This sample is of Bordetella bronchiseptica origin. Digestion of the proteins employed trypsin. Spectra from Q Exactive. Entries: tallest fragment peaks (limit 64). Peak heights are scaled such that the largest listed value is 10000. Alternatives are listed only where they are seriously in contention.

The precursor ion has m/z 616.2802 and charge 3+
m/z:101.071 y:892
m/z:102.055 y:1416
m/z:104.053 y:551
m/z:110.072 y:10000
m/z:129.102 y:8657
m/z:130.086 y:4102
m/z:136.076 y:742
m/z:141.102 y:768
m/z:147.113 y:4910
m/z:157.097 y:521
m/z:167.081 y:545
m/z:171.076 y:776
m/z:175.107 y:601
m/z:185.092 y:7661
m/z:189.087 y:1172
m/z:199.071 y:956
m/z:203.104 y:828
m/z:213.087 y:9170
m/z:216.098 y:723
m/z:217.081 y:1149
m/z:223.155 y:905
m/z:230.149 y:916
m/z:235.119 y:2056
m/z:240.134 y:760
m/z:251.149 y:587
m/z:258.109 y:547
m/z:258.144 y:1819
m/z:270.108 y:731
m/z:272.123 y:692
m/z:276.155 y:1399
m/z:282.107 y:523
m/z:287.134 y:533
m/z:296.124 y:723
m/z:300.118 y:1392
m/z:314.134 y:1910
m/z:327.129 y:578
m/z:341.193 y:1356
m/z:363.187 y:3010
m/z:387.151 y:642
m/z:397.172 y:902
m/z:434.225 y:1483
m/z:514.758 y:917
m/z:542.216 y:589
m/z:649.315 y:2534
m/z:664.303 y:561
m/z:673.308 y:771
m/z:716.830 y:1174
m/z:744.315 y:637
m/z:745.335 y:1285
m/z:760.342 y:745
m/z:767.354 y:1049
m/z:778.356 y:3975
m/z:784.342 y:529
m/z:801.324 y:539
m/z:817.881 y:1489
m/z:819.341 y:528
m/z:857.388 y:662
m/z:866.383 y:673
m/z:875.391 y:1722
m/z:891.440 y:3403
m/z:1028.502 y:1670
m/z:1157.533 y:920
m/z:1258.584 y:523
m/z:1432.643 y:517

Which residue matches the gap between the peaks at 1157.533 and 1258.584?
The gap equals 101.051 and corresponds to threonine (T), which has a residue mass of 101.048.

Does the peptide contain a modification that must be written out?
None to report.

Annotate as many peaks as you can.
110.072 (H immonium); 213.087 (b2+); 129.102 (y1-H2O+); 185.092 (a2+); 147.113 (y1+); 130.086 (y1-NH3+); 778.356 (y7+); 891.440 (y8+); 363.187 (y3+); 649.315 (y6+); 314.134 (b3+); 258.144 (y2-H2O+); 875.391 (y16++); 1028.502 (y9+); 817.881 (y15++); 434.225 (y4+); 102.055 (E immonium); 276.155 (y2+); 716.830 (y13++); 189.087 (int. TS); 217.081 (int. DT); 767.354 (y14++); 199.071 (int. DT-H2O); 1157.533 (y10+); 514.758 (y9++); 223.155 (int. HI-CO); 397.172 (b4-H2O+); 101.071 (Q immonium); 203.104 (int. TT); 171.076 (int. TS-H2O); 673.308 (y12++); 760.342 (y7-H2O+); 216.098 (int. SQ); 296.124 (b3-H2O+); 866.383 (y16-H2O++); 175.107 (int. TT-CO); 251.149 (int. HI); 664.303 (y12-H2O++); 801.324 (b8-H2O+); 287.134 (int. SQA); 819.341 (b8+); 1258.584 (y11+); 1432.643 (y13+)

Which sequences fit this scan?
PDTTSSTEHIESQASEK
Reliability: 99%

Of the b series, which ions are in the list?
b2, b3 and b8.